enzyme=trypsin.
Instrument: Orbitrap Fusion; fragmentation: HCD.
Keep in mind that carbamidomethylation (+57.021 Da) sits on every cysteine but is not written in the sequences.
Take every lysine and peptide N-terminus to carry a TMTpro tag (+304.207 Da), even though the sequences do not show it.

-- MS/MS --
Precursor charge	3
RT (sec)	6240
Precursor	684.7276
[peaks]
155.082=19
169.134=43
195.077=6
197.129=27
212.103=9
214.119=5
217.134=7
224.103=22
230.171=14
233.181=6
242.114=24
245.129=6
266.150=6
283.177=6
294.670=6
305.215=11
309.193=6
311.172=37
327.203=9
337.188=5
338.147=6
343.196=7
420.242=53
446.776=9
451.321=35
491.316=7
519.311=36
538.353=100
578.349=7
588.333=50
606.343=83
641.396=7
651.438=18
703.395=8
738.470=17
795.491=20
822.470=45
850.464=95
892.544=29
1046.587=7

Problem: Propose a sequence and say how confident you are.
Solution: DVSPFPVNPGSISK (firm)

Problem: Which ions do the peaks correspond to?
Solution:
451.321 → y1
538.353 → y2
651.438 → y3
738.470 → y4
795.491 → y5
892.544 → y6
446.776 → y6(2+)
420.242 → b1
519.311 → b2
606.343 → b3
703.395 → b4
850.464 → b5
1046.587 → b7
588.333 → b3-18
491.316 → a2
578.349 → a3
822.470 → a5
155.082 → int. PG
169.134 → int. PV-28
197.129 → int. PV
212.103 → int. NP
214.119 → int. VN
217.134 → int. PF-28
224.103 → int. PGS-18
242.114 → int. PGS
245.129 → int. PF
311.172 → int. PVN
305.215 → whole tag